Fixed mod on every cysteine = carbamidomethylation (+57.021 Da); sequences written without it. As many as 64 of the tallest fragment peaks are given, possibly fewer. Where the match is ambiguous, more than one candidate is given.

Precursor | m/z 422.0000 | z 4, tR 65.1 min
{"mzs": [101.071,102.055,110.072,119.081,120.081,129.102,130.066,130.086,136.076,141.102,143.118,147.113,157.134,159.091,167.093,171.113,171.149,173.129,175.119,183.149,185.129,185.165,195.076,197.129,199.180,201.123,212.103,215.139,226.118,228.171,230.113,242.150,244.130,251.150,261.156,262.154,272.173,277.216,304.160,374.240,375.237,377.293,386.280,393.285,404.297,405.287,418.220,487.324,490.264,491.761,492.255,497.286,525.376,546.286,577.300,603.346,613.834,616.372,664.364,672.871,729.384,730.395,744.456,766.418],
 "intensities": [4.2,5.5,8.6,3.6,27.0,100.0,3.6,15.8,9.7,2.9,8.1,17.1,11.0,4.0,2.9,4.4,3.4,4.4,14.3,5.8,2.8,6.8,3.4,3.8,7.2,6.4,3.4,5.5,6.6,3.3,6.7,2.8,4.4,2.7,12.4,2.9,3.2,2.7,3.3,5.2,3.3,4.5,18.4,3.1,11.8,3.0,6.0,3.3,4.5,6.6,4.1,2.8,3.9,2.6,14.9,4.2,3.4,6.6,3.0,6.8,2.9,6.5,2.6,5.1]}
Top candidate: IVKTQEELKELLNK
How sure: 0.99
Modifications: none | Elemental formula: C75H133N19O24 | Monoisotopic mass: 1683.9771 Da | Matched intensity: 41% | Backbone bonds with an ion: 7 of 13 | Protein match: Lysine-specific histone demethylase 1A (KDM1A, O60341)
Annotated peaks:
m/z 101.071: immonium Q
m/z 102.055: immonium E
m/z 129.102: y1-H2O
m/z 130.086: y1-NH3
m/z 147.113: y1
m/z 185.165: a2
m/z 244.130: y2-NH3
m/z 261.156: y2
m/z 374.240: y3
m/z 487.324: y4
m/z 613.834: y10-NH3²⁺
m/z 616.372: y5
m/z 664.364: y11-NH3²⁺
m/z 672.871: y11²⁺
m/z 744.456: y6

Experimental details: Species sampled: Homo sapiens. enzyme=trypsin. How were the ions fragmented? By HCD.